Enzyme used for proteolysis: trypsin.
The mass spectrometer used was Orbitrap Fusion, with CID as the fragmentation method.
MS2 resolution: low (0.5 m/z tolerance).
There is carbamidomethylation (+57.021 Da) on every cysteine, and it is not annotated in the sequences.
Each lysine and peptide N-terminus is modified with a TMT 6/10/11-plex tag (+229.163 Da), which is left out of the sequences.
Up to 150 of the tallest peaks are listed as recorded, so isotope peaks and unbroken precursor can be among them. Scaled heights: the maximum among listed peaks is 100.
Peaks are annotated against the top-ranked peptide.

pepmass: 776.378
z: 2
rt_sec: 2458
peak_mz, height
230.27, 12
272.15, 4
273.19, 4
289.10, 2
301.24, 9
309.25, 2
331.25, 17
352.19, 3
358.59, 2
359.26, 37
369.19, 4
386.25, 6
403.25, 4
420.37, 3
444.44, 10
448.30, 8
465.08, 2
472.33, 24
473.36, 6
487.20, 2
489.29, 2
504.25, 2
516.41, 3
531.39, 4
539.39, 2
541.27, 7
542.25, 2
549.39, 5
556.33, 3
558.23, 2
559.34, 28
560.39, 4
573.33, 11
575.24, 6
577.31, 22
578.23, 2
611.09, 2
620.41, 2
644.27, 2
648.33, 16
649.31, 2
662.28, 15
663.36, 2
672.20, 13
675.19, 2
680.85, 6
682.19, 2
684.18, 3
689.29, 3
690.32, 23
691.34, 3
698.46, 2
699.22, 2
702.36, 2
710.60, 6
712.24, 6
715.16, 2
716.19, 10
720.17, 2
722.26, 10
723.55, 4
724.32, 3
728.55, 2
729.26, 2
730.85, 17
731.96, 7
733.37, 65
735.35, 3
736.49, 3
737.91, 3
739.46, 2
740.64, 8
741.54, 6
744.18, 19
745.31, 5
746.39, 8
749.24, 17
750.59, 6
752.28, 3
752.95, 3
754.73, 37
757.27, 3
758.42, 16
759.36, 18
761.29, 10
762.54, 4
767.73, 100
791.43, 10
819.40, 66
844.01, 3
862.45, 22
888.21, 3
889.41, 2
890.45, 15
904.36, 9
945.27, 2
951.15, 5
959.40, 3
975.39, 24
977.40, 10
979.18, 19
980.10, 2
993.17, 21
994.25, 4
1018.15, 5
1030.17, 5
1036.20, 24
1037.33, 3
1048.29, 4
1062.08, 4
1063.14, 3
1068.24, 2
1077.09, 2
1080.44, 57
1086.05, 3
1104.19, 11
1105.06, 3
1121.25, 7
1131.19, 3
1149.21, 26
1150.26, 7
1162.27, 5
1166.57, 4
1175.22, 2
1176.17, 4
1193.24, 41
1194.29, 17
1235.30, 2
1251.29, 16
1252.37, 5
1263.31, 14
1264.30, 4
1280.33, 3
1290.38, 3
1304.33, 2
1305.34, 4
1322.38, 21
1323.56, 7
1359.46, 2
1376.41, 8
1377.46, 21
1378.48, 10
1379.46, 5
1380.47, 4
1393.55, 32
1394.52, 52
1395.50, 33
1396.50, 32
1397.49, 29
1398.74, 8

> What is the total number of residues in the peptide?
Length: 11 residues.

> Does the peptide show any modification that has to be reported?
Modifications to report: none.

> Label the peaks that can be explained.
- y2+ +NR, 289.10
- y3+ +N, 403.25
- y5+ +GL, 573.33
- y6+ +C, 733.37
- y7+ +E, 862.45
- y8+ +M, 993.17
- y9+ +S, 1080.44
- y10+ +L, 1193.24
- b1+ +E, 359.26
- b2+ +L, 472.33
- b3+ +S, 559.34
- b4+ +M, 690.32
- b5+ +E, 819.40
- b10+, 1377.46
- y2-NH3+, 272.15
- y6-NH3+, 716.19
- y8-H2O+, 975.39
- b3-H2O+, 541.27
- b4-H2O+, 672.20
- a1+, 331.25
- a2+, 444.44
- a3+, 531.39
- a4+, 662.28
- a5+, 791.43
- prec-H2O++, 767.73
- b2+ 13C, 473.36
- b3-H2O+ 13C, 542.25
- b3+ 13C, 560.39
- b4+ 13C, 691.34
- y8+ 13C, 994.25
- y10+ 13C, 1194.29
- b10+ 13C, 1378.48

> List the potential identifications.
1) ELSMECGLNNR 99%

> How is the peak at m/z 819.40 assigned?
That peak, m/z 819.40, is b5+: the first 5 residues (ELSME), charge 1+.

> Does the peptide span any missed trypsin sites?
There are none.

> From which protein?
Tuberin (TSC2, P49815), residues 47 to 57.